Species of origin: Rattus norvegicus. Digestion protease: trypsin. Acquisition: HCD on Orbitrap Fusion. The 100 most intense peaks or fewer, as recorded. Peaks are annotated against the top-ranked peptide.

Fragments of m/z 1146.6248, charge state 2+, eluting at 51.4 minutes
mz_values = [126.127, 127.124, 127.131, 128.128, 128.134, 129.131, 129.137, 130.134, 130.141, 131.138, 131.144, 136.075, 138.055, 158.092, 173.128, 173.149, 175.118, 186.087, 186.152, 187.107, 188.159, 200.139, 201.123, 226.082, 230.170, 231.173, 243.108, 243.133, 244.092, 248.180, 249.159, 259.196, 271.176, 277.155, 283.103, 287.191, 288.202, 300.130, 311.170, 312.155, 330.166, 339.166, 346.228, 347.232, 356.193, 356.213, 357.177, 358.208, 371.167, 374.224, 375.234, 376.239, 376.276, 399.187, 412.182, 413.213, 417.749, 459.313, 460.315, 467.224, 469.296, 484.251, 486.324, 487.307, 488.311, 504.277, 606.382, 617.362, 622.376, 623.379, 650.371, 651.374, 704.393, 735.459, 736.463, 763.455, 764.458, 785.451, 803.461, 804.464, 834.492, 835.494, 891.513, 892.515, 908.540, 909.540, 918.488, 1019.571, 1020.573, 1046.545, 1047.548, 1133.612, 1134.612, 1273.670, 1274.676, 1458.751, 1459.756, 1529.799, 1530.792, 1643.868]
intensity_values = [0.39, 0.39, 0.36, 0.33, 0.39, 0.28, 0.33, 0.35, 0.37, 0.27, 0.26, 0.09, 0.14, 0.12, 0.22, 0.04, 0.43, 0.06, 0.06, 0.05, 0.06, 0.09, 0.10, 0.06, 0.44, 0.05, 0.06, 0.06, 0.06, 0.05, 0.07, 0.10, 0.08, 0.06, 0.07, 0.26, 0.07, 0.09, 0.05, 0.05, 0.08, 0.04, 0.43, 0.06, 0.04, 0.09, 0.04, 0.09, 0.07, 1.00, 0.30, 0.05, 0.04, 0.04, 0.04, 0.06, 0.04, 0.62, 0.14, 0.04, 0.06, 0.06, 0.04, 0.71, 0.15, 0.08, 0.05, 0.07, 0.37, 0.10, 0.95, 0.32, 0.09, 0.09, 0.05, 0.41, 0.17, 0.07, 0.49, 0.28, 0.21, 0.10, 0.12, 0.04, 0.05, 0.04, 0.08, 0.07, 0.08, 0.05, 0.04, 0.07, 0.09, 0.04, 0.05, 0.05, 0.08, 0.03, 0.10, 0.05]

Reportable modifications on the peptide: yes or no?
Yep: a TMT 6/10/11-plex tag on the N-terminus.

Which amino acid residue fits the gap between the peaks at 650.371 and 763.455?
The two peaks differ by 113.084; this matches leucine or isoleucine (L/I), residue mass 113.084.

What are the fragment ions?
- y1, 175.12
- y2, 288.20
- y3, 375.23
- y4, 504.28
- y5, 617.36
- y6, 704.39
- y7, 803.46
- y8, 918.49
- y9, 1046.55
- y11, 1273.67
- y13, 1458.75
- y14, 1529.80
- b1, 287.19
- b2, 374.22
- b3, 487.31
- b4, 650.37
- b5, 763.46
- b6, 834.49
- b7, 891.51
- b8, 1019.57
- b9, 1133.61
- y1-NH3, 158.09
- y2-NH3, 271.18
- y3-NH3, 358.21
- y7-H2O, 785.45
- b2-H2O, 356.21
- b3-H2O, 469.30
- a1, 259.20
- a2, 346.23
- a3, 459.31
- a4, 622.38
- a5, 735.46
- int SI-CO, 173.13
- int GQ, 186.09
- int VS, 187.11
- int SI, 201.12
- int QN, 243.11
- int LE, 243.13
- int QD, 244.09
- int IY-CO, 249.16
- int IY, 277.16
- int GQN, 300.13
- int SLE-H2O, 312.16
- int SLE, 330.17
- int QNI, 356.19
- int IQD, 357.18
- int AGQN, 371.17
- int GQNI, 413.21
- int QNIQ, 484.25
- Y immonium, 136.08
- intact tag, 230.17
- tag reporter, 126.13
- tag reporter, 127.12
- tag reporter, 127.13
- tag reporter, 128.13
- tag reporter, 128.13
- tag reporter, 129.13
- tag reporter, 129.14
- tag reporter, 130.13
- tag reporter, 130.14
- tag reporter, 131.14
- tag reporter, 131.14
- intact tag M+1, 231.17
- a2 M+1, 347.23
- y3 M+1, 376.24
- a3 M+1, 460.32
- b3 M+1, 488.31
- a4 M+1, 623.38
- b4 M+1, 651.37
- a5 M+1, 736.46
- b5 M+1, 764.46
- y7 M+1, 804.46
- b6 M+1, 835.49
- b7 M+1, 892.52
- b8 M+1, 1020.57
- y9 M+1, 1047.55
- b9 M+1, 1134.61
- y11 M+1, 1274.68
- y13 M+1, 1459.76

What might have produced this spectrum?
[TMT6plex]-GSIYLAGQNIQDVSLESLR
Conf.: 99%

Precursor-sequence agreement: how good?
With a calculated m/z of 1146.6235, the error comes to +1.1 ppm.

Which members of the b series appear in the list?
b1, b2, b3, b4, b5, b6, b7, b8 and b9.

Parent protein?
Iron-sulfur clusters transporter ABCB7, mitochondrial (Abcb7, Q704E8), residues 527 to 545.